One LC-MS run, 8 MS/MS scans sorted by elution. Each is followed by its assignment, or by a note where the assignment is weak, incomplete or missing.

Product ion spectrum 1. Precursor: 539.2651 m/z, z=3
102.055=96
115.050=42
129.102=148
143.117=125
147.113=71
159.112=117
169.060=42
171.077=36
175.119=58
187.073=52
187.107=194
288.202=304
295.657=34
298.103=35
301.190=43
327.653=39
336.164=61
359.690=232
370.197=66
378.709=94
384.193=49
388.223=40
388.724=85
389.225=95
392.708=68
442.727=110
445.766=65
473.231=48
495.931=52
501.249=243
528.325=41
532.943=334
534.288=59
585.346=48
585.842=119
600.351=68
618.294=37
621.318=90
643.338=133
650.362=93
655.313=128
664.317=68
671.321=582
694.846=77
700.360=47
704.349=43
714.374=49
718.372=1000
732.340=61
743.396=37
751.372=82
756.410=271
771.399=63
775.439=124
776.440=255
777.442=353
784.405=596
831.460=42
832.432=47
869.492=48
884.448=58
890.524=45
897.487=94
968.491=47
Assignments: no assignments
Possible identities: no confident match

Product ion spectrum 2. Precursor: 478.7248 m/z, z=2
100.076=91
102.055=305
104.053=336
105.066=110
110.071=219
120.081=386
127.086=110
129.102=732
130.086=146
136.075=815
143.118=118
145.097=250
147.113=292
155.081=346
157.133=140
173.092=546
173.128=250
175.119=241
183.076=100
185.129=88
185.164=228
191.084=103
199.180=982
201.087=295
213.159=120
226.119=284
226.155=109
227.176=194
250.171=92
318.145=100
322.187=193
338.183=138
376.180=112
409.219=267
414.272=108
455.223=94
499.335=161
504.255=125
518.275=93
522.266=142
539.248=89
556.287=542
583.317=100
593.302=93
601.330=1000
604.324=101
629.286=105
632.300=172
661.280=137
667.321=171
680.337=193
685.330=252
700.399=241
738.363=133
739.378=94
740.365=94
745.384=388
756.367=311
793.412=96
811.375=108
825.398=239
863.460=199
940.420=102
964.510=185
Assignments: 102.055 is a1, 120.081 is imm F, 136.075 is imm Y, 173.092 is a2, 175.119 is y1, 183.076 is b2-H2O, 201.087 is b2, 338.183 is y2, 409.219 is y3, 556.287 is y4, 667.321 is y5-H2O, 685.330 is y5, 738.363 is y6-H2O, 756.367 is y6
Possible identities:
  EAAEFAYR, fairly high, 95%
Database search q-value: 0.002
Probable second peptide in the scan: LIATATYVPKNDK [z=3] - 147.113 is y1, 227.176 is b2, 376.180 is y3, 601.330 is y5, 700.399 is y6, 863.460 is y7, 964.510 is y8

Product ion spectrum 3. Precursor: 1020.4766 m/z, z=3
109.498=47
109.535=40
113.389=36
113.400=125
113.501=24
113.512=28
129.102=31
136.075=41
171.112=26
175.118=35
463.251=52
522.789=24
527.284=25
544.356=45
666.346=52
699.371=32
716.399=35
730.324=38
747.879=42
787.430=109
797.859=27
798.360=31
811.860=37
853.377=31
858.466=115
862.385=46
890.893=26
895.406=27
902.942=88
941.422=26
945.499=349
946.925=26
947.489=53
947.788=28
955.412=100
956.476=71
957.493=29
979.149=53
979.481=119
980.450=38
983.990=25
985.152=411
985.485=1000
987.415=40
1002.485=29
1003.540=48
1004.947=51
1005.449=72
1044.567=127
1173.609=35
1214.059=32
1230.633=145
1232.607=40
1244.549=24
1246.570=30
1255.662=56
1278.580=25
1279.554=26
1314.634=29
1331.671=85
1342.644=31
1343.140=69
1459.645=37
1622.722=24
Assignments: no assignments
Possible identities: none found

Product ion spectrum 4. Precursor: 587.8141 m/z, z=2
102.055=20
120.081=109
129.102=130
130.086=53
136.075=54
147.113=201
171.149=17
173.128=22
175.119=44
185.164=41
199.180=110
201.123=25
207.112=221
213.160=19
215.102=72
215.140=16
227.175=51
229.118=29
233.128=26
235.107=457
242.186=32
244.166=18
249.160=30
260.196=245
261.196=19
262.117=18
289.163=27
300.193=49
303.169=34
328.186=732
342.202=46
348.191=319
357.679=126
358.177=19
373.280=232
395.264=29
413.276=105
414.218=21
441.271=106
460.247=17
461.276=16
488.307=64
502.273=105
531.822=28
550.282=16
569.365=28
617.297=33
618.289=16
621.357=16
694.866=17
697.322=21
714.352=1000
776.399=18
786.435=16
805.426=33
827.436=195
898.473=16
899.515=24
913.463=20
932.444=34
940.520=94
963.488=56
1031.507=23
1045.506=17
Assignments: 120.081 is imm F, 175.119 is y1, 199.180 is int(II-CO), 207.112 is a2, 227.175 is int(II), 235.107 is b2, 289.163 is y3, 348.191 is b3, 357.679 is y7++, 414.218 is y8++, 461.276 is b4, 502.273 is y5, 617.297 is y6, 697.322 is y7-NH3, 714.352 is y7, 827.436 is y8, 940.520 is y9
Possible identities:
  SFIIPDNVGGR, fairly high, 95%
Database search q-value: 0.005

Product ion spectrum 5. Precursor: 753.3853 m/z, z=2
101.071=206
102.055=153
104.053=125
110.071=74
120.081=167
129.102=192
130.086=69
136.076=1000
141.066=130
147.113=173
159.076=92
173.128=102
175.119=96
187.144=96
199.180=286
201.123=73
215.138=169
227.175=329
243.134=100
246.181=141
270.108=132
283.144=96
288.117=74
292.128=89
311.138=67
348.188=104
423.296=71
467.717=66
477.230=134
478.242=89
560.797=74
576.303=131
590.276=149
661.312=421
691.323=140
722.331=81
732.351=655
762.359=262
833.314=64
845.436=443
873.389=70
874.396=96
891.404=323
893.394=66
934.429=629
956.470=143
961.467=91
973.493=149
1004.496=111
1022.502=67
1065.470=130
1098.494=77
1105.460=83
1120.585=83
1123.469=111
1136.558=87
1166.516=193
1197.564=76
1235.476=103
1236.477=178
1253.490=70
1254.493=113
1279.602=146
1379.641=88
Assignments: 102.055 is imm E, 104.053 is imm M, 175.119 is y1, 199.180 is a2, 227.175 is b2, 423.296 is b4-H2O, 467.717 is y8++, 934.429 is y8, 1065.470 is y9, 1166.516 is y10, 1279.602 is y11
Possible identities:
  LILTMPDTMSVER, fairly high, 85%
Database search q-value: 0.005
Probable second peptide in the scan: GTEFTGGMVGDAYQLAANDDVK [z=3] - 147.113 is y1, 159.076 is b2, 246.181 is y2, 288.117 is b3, 590.276 is y5, 661.312 is y6, 732.351 is y7, 845.436 is y8, 973.493 is y9, 1123.469 is b12, 1136.558 is y10, 1379.641 is y13

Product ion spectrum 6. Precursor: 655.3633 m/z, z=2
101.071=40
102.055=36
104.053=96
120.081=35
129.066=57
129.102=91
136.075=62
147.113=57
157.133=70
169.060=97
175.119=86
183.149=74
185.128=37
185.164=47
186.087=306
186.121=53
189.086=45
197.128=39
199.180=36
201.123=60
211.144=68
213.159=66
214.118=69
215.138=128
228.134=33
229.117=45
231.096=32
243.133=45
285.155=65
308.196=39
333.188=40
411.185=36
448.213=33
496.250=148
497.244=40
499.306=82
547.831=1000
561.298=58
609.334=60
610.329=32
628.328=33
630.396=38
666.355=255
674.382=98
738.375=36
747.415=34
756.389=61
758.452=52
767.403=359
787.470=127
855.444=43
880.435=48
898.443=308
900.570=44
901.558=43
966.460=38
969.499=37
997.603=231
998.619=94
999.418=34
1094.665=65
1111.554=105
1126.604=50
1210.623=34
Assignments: no assignments
Possible identities: none found
Part of the spectrum fits: GQVTELGAVNVMTGIYTGR [z=3] - 175.119 is y1, 186.087 is b2, 285.155 is b3, 333.188 is y3, 496.250 is y4, 609.334 is y5, 628.328 is b6, 666.355 is y6, 756.389 is b8, 767.403 is y7, 898.443 is y8, 969.499 is b10, 1111.554 is y10, 1210.623 is y11

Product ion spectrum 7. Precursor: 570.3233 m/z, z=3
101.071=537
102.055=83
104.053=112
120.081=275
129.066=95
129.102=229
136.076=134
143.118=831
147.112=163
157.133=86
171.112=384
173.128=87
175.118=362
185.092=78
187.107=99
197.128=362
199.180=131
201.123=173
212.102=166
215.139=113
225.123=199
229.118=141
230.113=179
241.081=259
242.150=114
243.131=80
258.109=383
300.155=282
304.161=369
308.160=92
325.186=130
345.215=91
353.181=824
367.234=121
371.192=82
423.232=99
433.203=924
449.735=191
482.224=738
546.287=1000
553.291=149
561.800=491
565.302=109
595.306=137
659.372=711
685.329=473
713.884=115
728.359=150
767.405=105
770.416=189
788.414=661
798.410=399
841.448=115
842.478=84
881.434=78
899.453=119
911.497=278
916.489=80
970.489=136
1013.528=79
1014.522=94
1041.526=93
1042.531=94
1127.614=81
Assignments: no assignments
Possible identities: no confident match

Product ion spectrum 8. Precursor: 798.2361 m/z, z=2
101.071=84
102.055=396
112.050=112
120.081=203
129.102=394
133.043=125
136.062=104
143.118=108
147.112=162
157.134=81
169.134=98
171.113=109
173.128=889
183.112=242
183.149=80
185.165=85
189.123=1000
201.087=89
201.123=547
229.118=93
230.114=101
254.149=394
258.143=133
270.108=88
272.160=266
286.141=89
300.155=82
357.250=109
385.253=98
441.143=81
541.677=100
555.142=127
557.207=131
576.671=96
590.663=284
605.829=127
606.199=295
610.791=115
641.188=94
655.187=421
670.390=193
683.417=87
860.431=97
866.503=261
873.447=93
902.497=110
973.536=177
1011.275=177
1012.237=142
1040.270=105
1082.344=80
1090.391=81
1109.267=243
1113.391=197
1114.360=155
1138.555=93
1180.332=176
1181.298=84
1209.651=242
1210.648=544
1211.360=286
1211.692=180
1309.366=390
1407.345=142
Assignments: no assignments
Possible identities: no reliable match

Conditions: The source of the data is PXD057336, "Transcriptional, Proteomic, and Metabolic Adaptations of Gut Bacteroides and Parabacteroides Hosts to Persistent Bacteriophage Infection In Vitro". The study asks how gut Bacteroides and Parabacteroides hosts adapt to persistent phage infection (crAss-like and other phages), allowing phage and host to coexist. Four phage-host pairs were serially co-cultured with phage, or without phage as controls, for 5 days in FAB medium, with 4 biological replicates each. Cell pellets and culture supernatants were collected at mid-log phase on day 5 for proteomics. Peptides were produced with trypsin as the protease. For these measurements the instrument was Orbitrap Exploris 480 and fragmentation was done by HCD.